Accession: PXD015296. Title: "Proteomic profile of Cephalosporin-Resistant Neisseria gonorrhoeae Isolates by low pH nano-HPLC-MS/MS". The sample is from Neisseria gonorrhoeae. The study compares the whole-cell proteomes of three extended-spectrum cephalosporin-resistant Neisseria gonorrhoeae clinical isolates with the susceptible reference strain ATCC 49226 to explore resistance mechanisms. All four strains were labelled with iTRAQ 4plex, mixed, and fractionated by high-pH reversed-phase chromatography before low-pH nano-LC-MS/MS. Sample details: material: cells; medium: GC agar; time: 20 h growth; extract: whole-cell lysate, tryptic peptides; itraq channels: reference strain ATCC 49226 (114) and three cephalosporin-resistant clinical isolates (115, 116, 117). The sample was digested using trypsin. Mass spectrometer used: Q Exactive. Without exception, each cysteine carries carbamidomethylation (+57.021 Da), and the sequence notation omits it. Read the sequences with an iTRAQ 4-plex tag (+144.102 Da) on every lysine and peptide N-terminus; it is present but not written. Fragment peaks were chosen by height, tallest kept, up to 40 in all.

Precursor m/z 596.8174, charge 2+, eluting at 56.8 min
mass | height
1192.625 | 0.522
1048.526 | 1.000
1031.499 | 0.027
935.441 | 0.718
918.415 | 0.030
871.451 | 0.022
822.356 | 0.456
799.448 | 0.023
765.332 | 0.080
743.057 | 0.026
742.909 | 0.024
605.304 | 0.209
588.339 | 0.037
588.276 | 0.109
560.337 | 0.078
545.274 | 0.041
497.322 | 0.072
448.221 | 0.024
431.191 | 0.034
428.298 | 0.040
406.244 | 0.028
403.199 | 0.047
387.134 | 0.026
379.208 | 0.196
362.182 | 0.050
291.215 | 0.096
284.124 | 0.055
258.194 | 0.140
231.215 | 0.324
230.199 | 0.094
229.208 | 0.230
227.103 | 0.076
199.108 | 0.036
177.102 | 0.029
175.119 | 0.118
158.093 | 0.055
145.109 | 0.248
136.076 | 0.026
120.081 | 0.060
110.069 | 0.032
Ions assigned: 120.081 is Imm-F | 145.109 is whole tag | 158.093 is y1-NH3 | 175.119 is y1 | 199.108 is int. PE-CO | 227.103 is int. PE | 230.199 is a1 | 258.194 is b1 | 284.124 is int. PEG | 362.182 is y3-NH3 | 379.208 is y3 | 387.134 is int. CPE | 428.298 is b3 | 431.191 is int. PEGF | 588.276 is y5-NH3 | 605.304 is y5 | 765.332 is y6 | 822.356 is y7 | 871.451 is b7 | 918.415 is y8-NH3 | 935.441 is y8 | 1192.625 is parent
Best match: LLGCPEGFR (confidence 99%)
Calculated mass: 1191.6192 Da
Share of listed intensity explained: 61%
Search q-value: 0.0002
Protein match: Formate--tetrahydrofolate ligase (fhs, Q5FAG1)
Location: 501-509
Organism: Neisseria gonorrhoeae
Order taken from the database: P5-E6